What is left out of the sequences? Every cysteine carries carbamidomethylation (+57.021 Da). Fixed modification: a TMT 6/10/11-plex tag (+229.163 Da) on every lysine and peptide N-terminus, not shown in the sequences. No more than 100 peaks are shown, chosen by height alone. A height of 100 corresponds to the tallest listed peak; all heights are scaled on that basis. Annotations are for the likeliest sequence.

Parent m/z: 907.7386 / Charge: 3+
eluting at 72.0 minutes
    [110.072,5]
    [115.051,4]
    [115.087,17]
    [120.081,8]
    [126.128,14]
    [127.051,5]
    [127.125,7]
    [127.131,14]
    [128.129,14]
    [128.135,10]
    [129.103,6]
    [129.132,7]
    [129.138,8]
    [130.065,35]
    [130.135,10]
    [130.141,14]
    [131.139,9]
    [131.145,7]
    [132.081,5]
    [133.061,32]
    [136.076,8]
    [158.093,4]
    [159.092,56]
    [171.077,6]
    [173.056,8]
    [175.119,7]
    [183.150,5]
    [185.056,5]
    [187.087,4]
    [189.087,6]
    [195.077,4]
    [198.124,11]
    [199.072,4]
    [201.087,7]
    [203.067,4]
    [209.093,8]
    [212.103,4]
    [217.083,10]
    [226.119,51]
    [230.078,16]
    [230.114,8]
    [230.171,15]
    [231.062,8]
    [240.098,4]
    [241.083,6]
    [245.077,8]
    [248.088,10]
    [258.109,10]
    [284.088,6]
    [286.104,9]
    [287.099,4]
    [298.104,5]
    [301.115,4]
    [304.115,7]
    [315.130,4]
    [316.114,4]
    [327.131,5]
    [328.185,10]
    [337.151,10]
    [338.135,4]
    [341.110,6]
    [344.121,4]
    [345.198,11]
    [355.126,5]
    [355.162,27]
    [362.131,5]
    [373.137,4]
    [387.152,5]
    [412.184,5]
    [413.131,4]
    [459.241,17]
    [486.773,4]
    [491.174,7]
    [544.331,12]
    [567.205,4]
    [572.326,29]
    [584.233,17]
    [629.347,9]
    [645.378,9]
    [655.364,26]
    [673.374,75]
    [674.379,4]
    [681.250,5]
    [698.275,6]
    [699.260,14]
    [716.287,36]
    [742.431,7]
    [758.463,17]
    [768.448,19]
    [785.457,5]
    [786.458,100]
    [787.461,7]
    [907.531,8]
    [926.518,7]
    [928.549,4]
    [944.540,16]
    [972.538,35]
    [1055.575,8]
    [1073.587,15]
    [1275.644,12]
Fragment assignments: 115.051 y1-H2O, 126.128 tag reporter, 127.125 tag reporter, 127.131 tag reporter, 128.129 tag reporter, 128.135 tag reporter, 129.132 tag reporter, 129.138 tag reporter, 130.135 tag reporter, 130.141 tag reporter, 131.139 tag reporter, 131.145 tag reporter, 133.061 y1, 159.092 imm(W), 171.077 internal TS-H2O, 173.056 internal GD, 185.056 internal SD-H2O, 189.087 internal TS, 198.124 internal PQ-CO, 199.072 internal DT-H2O, 201.087 internal EA, 203.067 internal SD, 212.103 internal TQ-H2O, 217.083 internal DT, 226.119 internal PQ, 230.078 y2-H2O, 230.114 internal TQ, 230.171 whole tag, 231.062 y2-NH3, 240.098 internal QE-H2O, 245.077 internal DE, 248.088 y2, 258.109 internal QE, 286.104 internal TSD-H2O, 287.099 y3-H2O, 298.104 internal DEA-H2O, 301.115 internal QGD, 304.115 internal TSD, 315.130 internal QEG, 316.114 internal DEA, 337.151 internal EPQ-H2O, 344.121 y4-H2O, 345.198 b1, 355.162 internal EPQ, 362.131 y4, 373.137 internal GDEA, 412.184 internal PQEG, 459.241 b2, 491.174 y5, 544.331 a3, 572.326 b3, 584.233 internal PQEGGD, 645.378 a4, 655.364 b4-H2O, 673.374 b4, 674.379 b4 isotope, 698.275 y7-H2O, 699.260 y7-NH3, 716.287 y7, 758.463 a5, 768.448 b5-H2O, 786.458 b5, 787.461 b5 isotope, 944.540 a6, 972.538 b6, 1055.575 b7-H2O, 1073.587 b7, 1275.644 b9
Best match: DNLTLWTSDTQGDEAEPQEGGDN (0.99)
Formula: C109[13C]4H170N29[15N]O48
Calculated monoisotopic mass: 2720.1888 Da
Precursor mass error: +1.9 ppm
Cleavages seen: 13 of 22
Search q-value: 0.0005
Protein match: 14-3-3 protein zeta (14-3-3zeta, P29310)
Residues: 226-248
Precursor neutral mass: 2720.194 Da

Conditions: Sample species: Drosophila melanogaster. Experimental condition: extract: iPOND streptavidin pull-down of EdU-labelled nascent chromatin; multiplexed conditions: EdU pulse and thymidine chase replicates. The digesting enzyme was trypsin. Method used for fragmentation: HCD.